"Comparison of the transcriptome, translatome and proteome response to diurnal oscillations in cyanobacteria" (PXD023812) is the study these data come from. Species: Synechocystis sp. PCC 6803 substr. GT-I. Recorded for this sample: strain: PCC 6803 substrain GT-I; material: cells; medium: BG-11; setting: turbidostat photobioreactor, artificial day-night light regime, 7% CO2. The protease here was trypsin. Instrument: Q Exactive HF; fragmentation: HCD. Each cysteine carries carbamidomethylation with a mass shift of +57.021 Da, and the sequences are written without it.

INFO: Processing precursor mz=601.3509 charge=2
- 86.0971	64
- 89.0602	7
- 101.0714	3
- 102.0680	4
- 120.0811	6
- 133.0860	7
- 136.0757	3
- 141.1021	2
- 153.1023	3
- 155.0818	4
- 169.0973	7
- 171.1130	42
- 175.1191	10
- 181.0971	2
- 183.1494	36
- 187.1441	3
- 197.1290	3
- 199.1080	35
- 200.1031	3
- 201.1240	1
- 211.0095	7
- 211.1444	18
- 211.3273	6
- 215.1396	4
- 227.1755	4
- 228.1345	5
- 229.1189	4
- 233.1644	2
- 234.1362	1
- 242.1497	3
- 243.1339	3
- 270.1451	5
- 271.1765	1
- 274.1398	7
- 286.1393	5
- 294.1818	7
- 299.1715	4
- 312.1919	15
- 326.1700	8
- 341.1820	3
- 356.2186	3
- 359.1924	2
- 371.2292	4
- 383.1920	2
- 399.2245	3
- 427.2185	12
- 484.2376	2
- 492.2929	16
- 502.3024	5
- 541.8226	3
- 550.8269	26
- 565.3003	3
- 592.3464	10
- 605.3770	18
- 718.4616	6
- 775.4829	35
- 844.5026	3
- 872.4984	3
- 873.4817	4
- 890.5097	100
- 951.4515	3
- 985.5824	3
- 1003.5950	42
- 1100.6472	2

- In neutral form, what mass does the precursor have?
  Mass (neutral) 1200.687 Da, computed as (m/z − 1.00728) × 2.

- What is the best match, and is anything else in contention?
  #1 TPLN[Deamidated]GIIGFLR: 0.99

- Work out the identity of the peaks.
  175.1191  y1
492.2929  y4
605.3770  y5
718.4616  y6
775.4829  y7
890.5097  y8
1003.5950  y9
502.3024  y9++
1100.6472  y10
550.8269  y10++
199.1080  b2
312.1919  b3
427.2185  b4
484.2376  b5
271.1765  y2-NH3
873.4817  y8-NH3
181.0971  b2-H2O
294.1818  b3-H2O
171.1130  a2
399.2245  a4
592.3464  precursor-H2O++
183.1494  int PL-CO
201.1240  int LN[Deamidated]-CO
211.1444  int PL
227.1755  int II
229.1189  int LN[Deamidated]
286.1393  int LN[Deamidated]G
326.1700  int PLN[Deamidated]
383.1920  int PLN[Deamidated]G
86.0971  immonium L/I
120.0811  immonium F

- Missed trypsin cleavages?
  Count: 0.

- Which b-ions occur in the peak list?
  b2, b3, b4 and b5.

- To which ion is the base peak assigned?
  m/z 890.5097 is identified as y8, representing the last 8 residues (NGIIGFLR), charge 1+.

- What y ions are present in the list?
  y1, y4, y5, y6, y7, y8, y9 and y10.